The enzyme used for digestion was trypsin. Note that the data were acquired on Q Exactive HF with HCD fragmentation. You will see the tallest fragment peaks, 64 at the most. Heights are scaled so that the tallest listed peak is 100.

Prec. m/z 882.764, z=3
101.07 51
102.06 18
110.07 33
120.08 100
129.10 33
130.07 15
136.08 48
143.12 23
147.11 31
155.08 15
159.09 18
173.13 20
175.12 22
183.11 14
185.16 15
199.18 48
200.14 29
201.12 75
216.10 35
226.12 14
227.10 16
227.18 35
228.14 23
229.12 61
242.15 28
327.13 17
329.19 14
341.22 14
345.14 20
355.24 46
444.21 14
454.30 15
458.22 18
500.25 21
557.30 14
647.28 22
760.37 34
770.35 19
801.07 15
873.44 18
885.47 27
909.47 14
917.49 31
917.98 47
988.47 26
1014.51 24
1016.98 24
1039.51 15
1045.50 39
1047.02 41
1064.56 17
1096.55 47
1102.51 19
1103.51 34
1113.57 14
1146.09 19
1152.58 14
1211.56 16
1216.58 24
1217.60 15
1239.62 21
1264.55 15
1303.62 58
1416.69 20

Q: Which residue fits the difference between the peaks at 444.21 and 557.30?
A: That is a gap of 113.09, so it matches leucine or isoleucine (L/I) (residue mass 113.08).

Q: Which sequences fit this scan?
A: VESGALGPEENFLSLDDILM[Oxidation]SHEK
Certainty: very strong, 99%

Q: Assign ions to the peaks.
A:
147.11 → y1
500.25 → y4
647.28 → y5
760.37 → y6
873.44 → y7
988.47 → y8
1103.51 → y9
1216.58 → y10
1303.62 → y11
1416.69 → y12
1016.98 → y17^2
1045.50 → y18^2
229.12 → b2
444.21 → b5
557.30 → b6
129.10 → y1-H2O
130.07 → y2-NH3^2
1039.51 → y9-CH4SO
1239.62 → y11-CH4SO
201.12 → a2
216.10 → int. SGA
242.15 → int. GAL
345.14 → int. ESGA
102.06 → imm(E)
110.07 → imm(H)
120.08 → imm(F)

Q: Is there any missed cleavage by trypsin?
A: Missed cleavages: none.

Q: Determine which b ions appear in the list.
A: b2, b5 and b6.